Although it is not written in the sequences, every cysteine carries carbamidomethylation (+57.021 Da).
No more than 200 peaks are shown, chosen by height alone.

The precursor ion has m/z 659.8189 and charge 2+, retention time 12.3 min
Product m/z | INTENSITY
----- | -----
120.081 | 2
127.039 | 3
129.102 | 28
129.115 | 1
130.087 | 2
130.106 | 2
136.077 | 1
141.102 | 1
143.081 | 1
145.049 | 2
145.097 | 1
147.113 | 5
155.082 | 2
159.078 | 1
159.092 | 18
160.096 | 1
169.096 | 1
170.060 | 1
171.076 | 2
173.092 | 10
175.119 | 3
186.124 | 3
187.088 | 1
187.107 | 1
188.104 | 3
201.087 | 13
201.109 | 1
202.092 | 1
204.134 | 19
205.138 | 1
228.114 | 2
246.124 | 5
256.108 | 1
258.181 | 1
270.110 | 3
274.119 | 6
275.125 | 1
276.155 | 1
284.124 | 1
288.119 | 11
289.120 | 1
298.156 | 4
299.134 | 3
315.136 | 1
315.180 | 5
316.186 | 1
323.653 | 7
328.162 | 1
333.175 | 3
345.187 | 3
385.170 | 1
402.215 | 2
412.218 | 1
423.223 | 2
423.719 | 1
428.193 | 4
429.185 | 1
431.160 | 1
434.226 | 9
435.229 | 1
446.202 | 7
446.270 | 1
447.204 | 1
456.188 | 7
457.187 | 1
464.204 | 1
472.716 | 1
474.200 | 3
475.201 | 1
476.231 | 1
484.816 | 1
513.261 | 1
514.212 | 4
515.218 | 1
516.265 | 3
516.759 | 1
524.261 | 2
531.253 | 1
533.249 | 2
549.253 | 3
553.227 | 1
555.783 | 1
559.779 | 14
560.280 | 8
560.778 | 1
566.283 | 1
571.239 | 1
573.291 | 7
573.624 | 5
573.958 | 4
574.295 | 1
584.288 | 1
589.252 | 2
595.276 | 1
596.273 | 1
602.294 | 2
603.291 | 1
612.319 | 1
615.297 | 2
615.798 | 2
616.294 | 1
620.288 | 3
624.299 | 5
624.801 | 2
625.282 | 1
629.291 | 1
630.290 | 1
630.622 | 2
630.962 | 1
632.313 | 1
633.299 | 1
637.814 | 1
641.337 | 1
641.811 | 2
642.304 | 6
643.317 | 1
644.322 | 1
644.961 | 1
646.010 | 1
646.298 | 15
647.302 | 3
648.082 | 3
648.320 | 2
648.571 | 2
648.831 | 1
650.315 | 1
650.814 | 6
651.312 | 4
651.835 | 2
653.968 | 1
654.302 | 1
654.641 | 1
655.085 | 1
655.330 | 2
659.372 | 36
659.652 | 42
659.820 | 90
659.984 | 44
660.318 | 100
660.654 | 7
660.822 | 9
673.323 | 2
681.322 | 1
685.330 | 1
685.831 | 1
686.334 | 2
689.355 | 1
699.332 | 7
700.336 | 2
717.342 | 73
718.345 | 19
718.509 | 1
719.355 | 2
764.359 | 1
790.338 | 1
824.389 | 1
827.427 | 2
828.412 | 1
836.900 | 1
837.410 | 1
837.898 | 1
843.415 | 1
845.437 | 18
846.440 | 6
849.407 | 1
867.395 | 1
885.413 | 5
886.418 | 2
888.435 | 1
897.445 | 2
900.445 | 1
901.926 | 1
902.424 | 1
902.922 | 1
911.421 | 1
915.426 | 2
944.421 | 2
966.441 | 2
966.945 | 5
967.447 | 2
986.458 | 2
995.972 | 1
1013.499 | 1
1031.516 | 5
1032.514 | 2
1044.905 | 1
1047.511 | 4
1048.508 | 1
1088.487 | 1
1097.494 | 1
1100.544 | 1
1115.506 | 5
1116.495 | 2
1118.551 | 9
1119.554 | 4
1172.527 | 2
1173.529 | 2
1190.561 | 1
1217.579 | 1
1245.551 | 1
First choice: AESWKPADTEGK
Probability: 99%
Modifications: none
Molecular formula: C57H87N15O21
Calculated mass: 1317.6201 Da
Precursor error: +2.4 ppm
Intensity explained: 65%
Bonds covered: 11 of 11
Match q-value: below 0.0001
Measured neutral mass: 1317.623 Da
Stretches of unproven order: none
Annotation:
ion	m/z
y1-H2O	129.102
y1-NH3	130.087
y1-H2O isotope	130.106
internal PA-CO	141.102
y1	147.113
Imm-W	159.092
Imm-W isotope	160.096
internal PA	169.096
a2	173.092
y2-H2O	186.124
y2-NH3	187.107
b2	201.087
b2 isotope	202.092
y2	204.134
y2 isotope	205.138
internal SW-CO	246.124
internal SW-H2O	256.108
b3-H2O	270.110
internal SW	274.119
internal SW isotope	275.125
internal PAD	284.124
b3	288.119
b3 isotope	289.120
internal WK	315.180
internal WK isotope	316.186
y3	333.175
internal PADT	385.170
internal SWK	402.215
internal KPAD	412.218
y8(2+)	423.223
y4	434.226
y4 isotope	435.229
a4	446.202
a4 isotope	447.204
b4-H2O	456.188
b4-H2O isotope	457.187
b4	474.200
b4 isotope	475.201
internal PADTE	514.212
internal PADTE isotope	515.218
y9(2+)	516.265
internal ESWK	531.253
y5	549.253
y10(2+)	559.779
y10(2+) isotope	560.280
y10(2+) 2nd isotope	560.778
internal PADTEG	571.239
a5	574.295
b5-H2O	584.288
b5	602.294
y11-H2O(2+)	615.297
y11-H2O(2+) isotope	615.798
y6	620.288
y11(2+)	624.299
y11(2+) isotope	624.801
precursor-H2O(2+)	650.814
precursor-H2O(2+) isotope	651.312
precursor(2+)	659.820
precursor(2+) isotope	660.318
precursor(2+) 2nd isotope	660.822
y7-H2O	699.332
y7-H2O isotope	700.336
y7	717.342
y7 isotope	718.345
y7 2nd isotope	719.355
y8-H2O	827.427
y8-NH3	828.412
y8	845.437
y8 isotope	846.440
b8-H2O	867.395
b8	885.413
b8 isotope	886.418
b9	986.458
y9-H2O	1013.499
y9	1031.516
y9 isotope	1032.514
b10-H2O	1097.494
y10-H2O	1100.544
b10	1115.506
y10	1118.551
y10 isotope	1119.554
b11	1172.527
b11 isotope	1173.529

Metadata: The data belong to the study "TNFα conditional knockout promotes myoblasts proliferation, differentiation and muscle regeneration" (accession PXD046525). The sample was obtained from Mus musculus. Sample conditions: material: primary myoblasts; genotype: floxed control (Tnf flox); time: 2 days differentiation; extract: nuclear protein fraction. The protease here was trypsin. The instrument in this experiment was Orbitrap Exploris 480; ions were fragmented by HCD.